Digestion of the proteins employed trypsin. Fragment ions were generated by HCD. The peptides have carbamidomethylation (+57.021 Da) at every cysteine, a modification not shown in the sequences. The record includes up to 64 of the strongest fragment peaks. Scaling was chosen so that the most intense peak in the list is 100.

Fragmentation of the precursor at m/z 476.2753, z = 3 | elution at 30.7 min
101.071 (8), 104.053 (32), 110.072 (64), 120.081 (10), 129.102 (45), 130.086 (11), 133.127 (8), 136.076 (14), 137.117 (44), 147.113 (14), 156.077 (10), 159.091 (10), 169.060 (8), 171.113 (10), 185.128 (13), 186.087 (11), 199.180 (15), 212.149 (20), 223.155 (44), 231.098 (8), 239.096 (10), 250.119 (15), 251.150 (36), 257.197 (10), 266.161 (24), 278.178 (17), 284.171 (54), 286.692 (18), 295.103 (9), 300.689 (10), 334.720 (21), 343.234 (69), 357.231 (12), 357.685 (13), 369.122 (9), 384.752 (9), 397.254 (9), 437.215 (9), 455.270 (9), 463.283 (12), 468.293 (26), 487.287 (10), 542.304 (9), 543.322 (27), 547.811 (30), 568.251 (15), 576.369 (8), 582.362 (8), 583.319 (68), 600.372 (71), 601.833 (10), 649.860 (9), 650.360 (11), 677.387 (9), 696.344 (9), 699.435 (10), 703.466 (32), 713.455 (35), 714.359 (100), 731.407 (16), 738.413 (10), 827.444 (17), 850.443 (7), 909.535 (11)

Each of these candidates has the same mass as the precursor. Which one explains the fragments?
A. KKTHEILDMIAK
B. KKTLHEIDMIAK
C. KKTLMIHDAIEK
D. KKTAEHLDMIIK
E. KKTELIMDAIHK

Candidate E. In terms of matched b and y ions, the counts are 4 for A, 4 for B, 4 for C, 4 for D and 16 for E.

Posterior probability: 99%
Identified fragments:
  104.05 imm M
  110.07 imm H
  129.10 b2++
  130.09 y1-NH3+
  147.11 y1+
  171.11 b3-NH3++
  185.13 internal-AI
  223.16 internal-IH-CO
  231.10 internal-TE
  251.15 internal-IH
  257.20 b2+
  266.16 y2-H2O+
  284.17 y2+
  300.69 b5++
  357.23 b6++
  357.69 y6++
  397.25 y3+
  437.22 internal-DAIH
  468.29 y4+
  487.29 b4+
  582.36 b5-H2O+
  583.32 y5+
  600.37 b5+
  649.86 y11++
  650.36 y11++ isotope
  696.34 y6-H2O+
  713.46 b6+
  714.36 y6+
  827.44 y7+